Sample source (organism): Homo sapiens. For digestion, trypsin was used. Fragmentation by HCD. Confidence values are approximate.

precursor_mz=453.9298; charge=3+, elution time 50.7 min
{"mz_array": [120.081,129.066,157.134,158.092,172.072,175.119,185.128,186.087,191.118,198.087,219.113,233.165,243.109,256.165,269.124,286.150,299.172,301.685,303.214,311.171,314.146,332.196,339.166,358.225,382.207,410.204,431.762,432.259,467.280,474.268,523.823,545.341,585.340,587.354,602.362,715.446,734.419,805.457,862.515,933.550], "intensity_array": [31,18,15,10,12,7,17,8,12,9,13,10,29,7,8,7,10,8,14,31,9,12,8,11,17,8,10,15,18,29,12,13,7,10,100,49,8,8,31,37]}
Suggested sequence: AGNALAFLGLERK - 0.99
PTMs: none
Formula: C61H102N18O17
Calculated monoisotopic mass: 1358.7670 Da
Precursor error: +0.4 ppm
Protein match: 2-amino-3-carboxymuconate-6-semialdehyde decarboxylase (ACMSD, Q8TDX5)
Neutral mass: 1358.768 Da
Fragment ions: Imm-F 120.081; b2 129.066; int AL-CO 157.134; int NA-CO 158.092; int GN 172.072; int AL 185.128; int NA 186.087; int AF-CO 191.118; int AF 219.113; b3 243.109; int ALA 256.165; a4 286.150; int NAL 299.172; y5²⁺ 301.685; y2 303.214; b4 314.146; int LAF 332.196; y6²⁺ 358.225; b5-NH3 410.204; y7²⁺ 431.762; y3 432.259; y8²⁺ 467.280; y9²⁺ 523.823; y4 545.341; y5-NH3 585.340; y5 602.362; y6 715.446; y7 862.515; y8 933.550